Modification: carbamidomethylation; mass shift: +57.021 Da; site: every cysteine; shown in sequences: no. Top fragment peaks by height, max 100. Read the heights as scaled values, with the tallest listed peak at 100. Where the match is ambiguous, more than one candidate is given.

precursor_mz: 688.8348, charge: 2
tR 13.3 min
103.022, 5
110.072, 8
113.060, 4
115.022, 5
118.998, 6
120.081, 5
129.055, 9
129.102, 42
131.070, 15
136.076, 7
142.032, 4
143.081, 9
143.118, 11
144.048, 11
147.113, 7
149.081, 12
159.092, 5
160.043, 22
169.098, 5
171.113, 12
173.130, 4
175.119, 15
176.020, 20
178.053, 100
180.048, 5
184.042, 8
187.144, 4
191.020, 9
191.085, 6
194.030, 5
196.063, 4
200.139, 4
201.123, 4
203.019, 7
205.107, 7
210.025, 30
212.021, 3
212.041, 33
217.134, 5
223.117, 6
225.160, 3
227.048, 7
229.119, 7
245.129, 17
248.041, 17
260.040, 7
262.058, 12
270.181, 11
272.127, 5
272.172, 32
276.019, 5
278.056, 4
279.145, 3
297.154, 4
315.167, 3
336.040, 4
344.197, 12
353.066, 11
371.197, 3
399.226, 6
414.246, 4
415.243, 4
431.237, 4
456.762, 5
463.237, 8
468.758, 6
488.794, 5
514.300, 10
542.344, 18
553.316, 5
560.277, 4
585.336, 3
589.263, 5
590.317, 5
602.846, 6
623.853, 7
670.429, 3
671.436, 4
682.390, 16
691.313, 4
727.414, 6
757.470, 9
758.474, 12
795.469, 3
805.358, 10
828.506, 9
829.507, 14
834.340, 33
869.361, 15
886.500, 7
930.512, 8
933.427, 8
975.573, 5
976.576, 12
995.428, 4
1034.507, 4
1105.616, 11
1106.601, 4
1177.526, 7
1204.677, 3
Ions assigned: 175.119 (y1 +R), 431.237 (y5), 560.277 (y6 +E), 691.313 (y7 +M), 805.358 (y8 +N), 1034.507 (y10 +TK), 143.081 (b2 +AA), 272.127 (b3 +E)
Interpretation: AAEATKNMEAGAGR [0.85]
Molecular formula: C54H93N19O21S
Explained intensity: 6%
Backbone bonds with an ion: 8 of 13
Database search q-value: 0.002
From protein: Triokinase/FMN cyclase (Tkfc, Q8VC30)
Location: 530-543
Measured neutral mass: 1375.655 Da
Residues whose order the peaks leave open: T5-K6, A10-G13

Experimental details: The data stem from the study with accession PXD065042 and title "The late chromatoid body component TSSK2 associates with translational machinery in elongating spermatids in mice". Sample from Mus musculus. The sample: strain: C57BL/6; material: testis lysate; treatment: anti-TSSK2 immunoprecipitation; extract: co-immunoprecipitation on Protein G beads. Digestion enzyme: trypsin. Run on Q Exactive HF, fragmented with HCD.